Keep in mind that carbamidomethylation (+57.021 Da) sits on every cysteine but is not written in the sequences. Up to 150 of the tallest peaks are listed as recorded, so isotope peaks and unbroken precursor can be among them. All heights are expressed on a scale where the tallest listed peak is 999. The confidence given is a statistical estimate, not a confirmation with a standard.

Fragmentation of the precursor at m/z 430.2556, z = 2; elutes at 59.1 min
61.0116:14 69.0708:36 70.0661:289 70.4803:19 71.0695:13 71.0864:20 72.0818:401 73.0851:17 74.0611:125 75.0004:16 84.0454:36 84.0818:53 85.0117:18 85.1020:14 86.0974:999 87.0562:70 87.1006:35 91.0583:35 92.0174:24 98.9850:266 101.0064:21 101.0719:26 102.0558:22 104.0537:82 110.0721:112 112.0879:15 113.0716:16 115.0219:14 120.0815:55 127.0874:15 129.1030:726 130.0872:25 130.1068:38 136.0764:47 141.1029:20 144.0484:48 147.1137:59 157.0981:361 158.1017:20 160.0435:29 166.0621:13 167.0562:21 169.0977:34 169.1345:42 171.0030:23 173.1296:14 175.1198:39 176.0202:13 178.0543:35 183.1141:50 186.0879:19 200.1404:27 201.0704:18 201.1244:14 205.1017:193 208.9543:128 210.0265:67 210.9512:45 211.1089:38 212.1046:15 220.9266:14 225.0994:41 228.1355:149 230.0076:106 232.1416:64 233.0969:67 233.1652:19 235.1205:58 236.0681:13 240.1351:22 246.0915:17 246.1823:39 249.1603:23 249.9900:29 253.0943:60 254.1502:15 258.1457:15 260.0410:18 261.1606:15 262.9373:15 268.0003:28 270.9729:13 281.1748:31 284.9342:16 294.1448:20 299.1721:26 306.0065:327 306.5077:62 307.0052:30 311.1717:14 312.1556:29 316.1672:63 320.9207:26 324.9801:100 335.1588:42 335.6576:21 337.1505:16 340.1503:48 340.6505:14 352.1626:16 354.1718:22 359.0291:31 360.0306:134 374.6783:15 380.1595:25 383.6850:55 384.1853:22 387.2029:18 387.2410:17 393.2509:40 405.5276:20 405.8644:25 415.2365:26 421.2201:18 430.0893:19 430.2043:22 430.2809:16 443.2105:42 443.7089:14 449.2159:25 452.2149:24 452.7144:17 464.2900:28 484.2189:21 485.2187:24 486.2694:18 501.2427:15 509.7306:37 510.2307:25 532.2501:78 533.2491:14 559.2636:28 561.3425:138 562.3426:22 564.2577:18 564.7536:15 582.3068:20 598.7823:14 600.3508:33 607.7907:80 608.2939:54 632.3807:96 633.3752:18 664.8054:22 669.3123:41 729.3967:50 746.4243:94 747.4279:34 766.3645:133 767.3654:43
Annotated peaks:
147.1137,y1 +K
246.1823,y2 +V
393.2509,y3 +F
464.2900,y4 +A
561.3425,y5 +P
281.1748,y5^2
632.3807,y6 +A
746.4243,y7 +N
228.1355,b2 +IN
299.1721,b3 +A
129.1030,y1-18
130.0872,y1-17
729.3967,y7-17
211.1089,b2-17
200.1404,a2
240.1351,APA internal
316.1672,PAF internal
387.2029,APAF internal
415.2365,PAFV internal
70.0661,imm. P
72.0818,imm. V
84.0818,imm. K-17
86.0974,imm. L/I
87.0562,imm. N
120.0815,imm. F
71.0695,imm. P M+1
73.0851,imm. V M+1
87.1006,imm. L/I M+1
130.1068,y1-18 M+1
562.3426,y5 M+1
747.4279,y7 M+1
Call: INAPAFVK [0.99]
Elemental formula: C41H66N10O10; Mass error: +0.4 ppm; Share of listed intensity explained: 43%; Cleavages seen: 7 of 7; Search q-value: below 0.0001; Neutral mass: 858.497 Da; Order taken from the database: none
Probably mixed in: GVTMNPVDHPHGGGEGR [z=4] - b2 157.0981, y1 175.1198, y2 232.1416, b3 258.1457, y6 532.2501, y7 669.3123, y8 766.3645

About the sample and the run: Proteolysis: trypsin. Instrument for these spectra: Q Exactive.